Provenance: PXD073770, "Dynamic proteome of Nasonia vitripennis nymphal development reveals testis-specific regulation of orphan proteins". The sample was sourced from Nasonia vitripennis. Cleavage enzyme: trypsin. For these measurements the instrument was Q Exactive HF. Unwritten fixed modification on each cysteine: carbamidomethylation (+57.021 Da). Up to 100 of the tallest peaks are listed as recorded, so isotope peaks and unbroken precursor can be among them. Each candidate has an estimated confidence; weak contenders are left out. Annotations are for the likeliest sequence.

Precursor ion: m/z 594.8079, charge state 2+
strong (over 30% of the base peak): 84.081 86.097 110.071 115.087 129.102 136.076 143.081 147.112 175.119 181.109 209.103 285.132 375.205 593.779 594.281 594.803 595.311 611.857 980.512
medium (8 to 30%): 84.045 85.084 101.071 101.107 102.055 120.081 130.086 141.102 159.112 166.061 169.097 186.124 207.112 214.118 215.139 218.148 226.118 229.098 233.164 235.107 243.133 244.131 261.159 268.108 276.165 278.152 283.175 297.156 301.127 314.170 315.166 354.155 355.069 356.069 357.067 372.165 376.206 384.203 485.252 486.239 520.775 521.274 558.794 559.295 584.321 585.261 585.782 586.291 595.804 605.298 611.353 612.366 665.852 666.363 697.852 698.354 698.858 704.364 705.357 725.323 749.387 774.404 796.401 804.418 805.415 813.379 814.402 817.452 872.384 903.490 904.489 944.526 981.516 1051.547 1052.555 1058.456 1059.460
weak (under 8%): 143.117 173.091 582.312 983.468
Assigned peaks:
y1	147.112
y2	278.152
y3	375.205
y5	605.298
y6	704.364
y7	817.452
y8	980.512
y9	1051.547
b2	209.103
b3	372.165
b4	485.252
b5	584.321
b7	814.402
y1-H2O	129.102
y1-NH3	130.086
y4-H2O	486.239
b3-H2O	354.155
b7-H2O	796.401
a2	181.109
precursor-NH3^2+	586.291
precursor^2+	594.803
Imm-E-H2O	84.045
Imm-K-NH3	84.081
Imm-L/I	86.097
Imm-K	101.107
Imm-E	102.055
Imm-H	110.071
Imm-Y	136.076
Imm-K-NH3 13C	85.084
y3 13C	376.206
y8 13C	981.516
y9 13C	1052.555
Rank 1: HAYIVTEPMK
Confidence in the match: 99%
Runners-up: -
Elemental formula: C54H85N13O15S | Theoretical neutral mass: 1187.6009 Da | Precursor error: +0.3 ppm | Explained intensity: 45% | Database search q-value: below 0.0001 | Protein match: Sarcosine dehydrogenase (A0A7M7H5V6) | Residues: 314-323 | Precursor neutral mass: 1187.601 Da